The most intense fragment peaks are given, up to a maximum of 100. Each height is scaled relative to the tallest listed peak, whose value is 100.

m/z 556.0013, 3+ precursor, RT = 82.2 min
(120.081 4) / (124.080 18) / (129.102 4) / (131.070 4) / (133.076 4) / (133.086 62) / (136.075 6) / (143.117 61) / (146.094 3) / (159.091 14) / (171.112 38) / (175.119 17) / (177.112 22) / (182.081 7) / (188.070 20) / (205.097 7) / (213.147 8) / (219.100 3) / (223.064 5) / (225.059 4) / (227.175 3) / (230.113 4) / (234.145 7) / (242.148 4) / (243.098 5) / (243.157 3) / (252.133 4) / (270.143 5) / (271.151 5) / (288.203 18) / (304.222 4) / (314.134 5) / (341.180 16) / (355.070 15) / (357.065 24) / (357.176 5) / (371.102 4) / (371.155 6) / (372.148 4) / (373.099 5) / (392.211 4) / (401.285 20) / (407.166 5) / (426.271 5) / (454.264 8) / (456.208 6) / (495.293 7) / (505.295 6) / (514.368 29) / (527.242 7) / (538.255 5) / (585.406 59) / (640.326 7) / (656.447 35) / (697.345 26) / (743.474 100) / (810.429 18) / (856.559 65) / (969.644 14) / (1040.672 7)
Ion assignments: y1 +R = 175.119 | y2 +L = 288.203 | y3 +L = 401.285 | y4 +L = 514.368 | y5 +A = 585.406 | y6 +A = 656.447 | y7 +S = 743.474 | y8 +L = 856.559 | y9 +I = 969.644 | y10 +A = 1040.672 | b2 +GI = 171.112 | b3 +A = 242.148 | b4 +D = 357.176 | b8 = 697.345 | b9 +I = 810.429 | a2 = 143.117 | int. IL = 227.175 | int. SAA = 230.113 | int. PTA-H2O = 252.133 | int. PTA = 270.143 | int. DPT = 314.134 | int. PTAA = 341.180 | int. PTAAI = 454.264
Likeliest peptide: GIADPTAAILSAALLLR (99%)
Modifications: none; Molecular formula: C75H132N20O22; Mass error: -0.3 ppm; Intensity explained: 63%; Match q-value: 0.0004; Neutral mass: 1664.982 Da

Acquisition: The proteins were cleaved with trypsin. The fragmentation method was HCD, and the measurements were made on Q Exactive.